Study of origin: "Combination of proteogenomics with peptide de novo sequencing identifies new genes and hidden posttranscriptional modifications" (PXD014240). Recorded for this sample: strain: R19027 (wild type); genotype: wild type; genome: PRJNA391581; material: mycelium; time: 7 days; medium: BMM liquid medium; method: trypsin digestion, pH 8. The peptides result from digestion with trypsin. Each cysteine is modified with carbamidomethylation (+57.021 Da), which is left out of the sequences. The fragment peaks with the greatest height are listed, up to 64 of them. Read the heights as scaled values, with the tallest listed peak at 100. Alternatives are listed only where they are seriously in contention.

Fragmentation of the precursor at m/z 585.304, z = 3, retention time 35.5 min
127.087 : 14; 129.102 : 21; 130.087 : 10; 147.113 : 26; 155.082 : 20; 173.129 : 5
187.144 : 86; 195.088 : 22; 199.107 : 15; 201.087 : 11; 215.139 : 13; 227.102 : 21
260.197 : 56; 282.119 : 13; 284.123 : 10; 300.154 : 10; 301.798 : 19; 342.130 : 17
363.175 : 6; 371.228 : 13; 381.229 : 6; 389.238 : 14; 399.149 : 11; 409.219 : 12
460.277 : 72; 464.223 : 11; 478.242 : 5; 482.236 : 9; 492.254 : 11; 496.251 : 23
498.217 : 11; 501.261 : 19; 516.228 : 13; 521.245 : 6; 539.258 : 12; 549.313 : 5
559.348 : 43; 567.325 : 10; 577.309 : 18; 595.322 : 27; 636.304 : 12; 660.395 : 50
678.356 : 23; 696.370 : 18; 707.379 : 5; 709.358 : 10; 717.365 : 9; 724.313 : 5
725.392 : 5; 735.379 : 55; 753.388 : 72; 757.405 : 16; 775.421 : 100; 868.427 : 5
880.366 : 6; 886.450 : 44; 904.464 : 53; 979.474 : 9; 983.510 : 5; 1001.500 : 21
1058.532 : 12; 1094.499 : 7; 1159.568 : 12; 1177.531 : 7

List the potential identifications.
1) TIGHSVTGPEDTVAELK: confident, 99%

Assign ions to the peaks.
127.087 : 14 int. GP-CO; 129.102 : 21 y1-H2O; 130.087 : 10 y1-NH3; 147.113 : 26 y1; 155.082 : 20 int. GP; 173.129 : 5 unknown
187.144 : 86 a2; 195.088 : 22 int. GH; 199.107 : 15 int. PE-CO; 201.087 : 11 int. AE; 215.139 : 13 b2; 227.102 : 21 int. PE
260.197 : 56 y2; 282.119 : 13 int. GHS; 284.123 : 10 int. GPE; 300.154 : 10 int. VAE; 301.798 : 19 unknown; 342.130 : 17 int. PED
363.175 : 6 unknown; 371.228 : 13 y3-H2O; 381.229 : 6 unknown; 389.238 : 14 y3; 399.149 : 11 int. GPED; 409.219 : 12 b4
460.277 : 72 y4; 464.223 : 11 unknown; 478.242 : 5 b5-H2O; 482.236 : 9 unknown; 492.254 : 11 y9-H2O 2+; 496.251 : 23 b5
498.217 : 11 unknown; 501.261 : 19 y9 2+; 516.228 : 13 unknown; 521.245 : 6 unknown; 539.258 : 12 unknown; 549.313 : 5 unknown
559.348 : 43 y5; 567.325 : 10 a6; 577.309 : 18 b6-H2O; 595.322 : 27 b6; 636.304 : 12 unknown; 660.395 : 50 y6
678.356 : 23 b7-H2O; 696.370 : 18 b7; 707.379 : 5 unknown; 709.358 : 10 unknown; 717.365 : 9 unknown; 724.313 : 5 unknown
725.392 : 5 a8; 735.379 : 55 b8-H2O; 753.388 : 72 b8; 757.405 : 16 y7-H2O; 775.421 : 100 y7; 868.427 : 5 unknown
880.366 : 6 unknown; 886.450 : 44 y8-H2O; 904.464 : 53 y8; 979.474 : 9 b10; 983.510 : 5 y9-H2O; 1001.500 : 21 y9
1058.532 : 12 y10; 1094.499 : 7 b11; 1159.568 : 12 y11; 1177.531 : 7 b12-H2O

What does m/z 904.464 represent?
At m/z 904.464: y8, corresponding to the last 8 residues (EDTVAELK), charge 1+.

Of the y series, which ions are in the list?
y1, y2, y3, y4, y5, y6, y7, y8, y9, y10 and y11.